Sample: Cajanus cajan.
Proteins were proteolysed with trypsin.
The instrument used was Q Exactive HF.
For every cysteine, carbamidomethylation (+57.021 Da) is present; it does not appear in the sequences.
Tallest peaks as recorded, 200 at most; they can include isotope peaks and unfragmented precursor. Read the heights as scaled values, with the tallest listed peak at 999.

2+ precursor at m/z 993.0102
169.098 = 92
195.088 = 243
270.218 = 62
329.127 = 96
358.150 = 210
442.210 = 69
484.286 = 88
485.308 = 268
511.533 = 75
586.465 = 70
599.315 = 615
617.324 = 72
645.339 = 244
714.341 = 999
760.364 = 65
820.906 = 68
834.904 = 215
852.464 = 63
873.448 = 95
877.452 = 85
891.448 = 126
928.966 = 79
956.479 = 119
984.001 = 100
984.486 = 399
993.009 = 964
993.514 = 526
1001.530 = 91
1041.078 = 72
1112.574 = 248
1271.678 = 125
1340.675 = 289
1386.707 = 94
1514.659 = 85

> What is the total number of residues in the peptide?
Length: 18 residues.

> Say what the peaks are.
- 485.308: y5
- 645.339: y6
- 760.364: y7
- 873.448: y8
- 1001.530: y9
- 1271.678: y12
- 1386.707: y13
- 484.286: b4
- 599.315: b5
- 714.341: b6
- 984.486: b9
- 1112.574: b10
- 1340.675: b12
- 834.904: b15++
- 891.448: b16++
- 956.479: a9
- 984.001: precursor-H2O++
- 993.009: precursor++
- 169.098: int. PA
- 329.127: int. CPA
- 442.210: int. CPAI
- 993.514: precursor++ 13C

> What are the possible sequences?
VIRDDN[Deamidated]GNVKLDCPAIGK - confident, 99%

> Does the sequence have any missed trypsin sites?
Cleavage did not occur after R3 and K10; the total is 2.

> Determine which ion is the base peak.
The annotation at m/z 714.341 is b6, which stands for the first 6 residues (VIRDDN), charge 1+.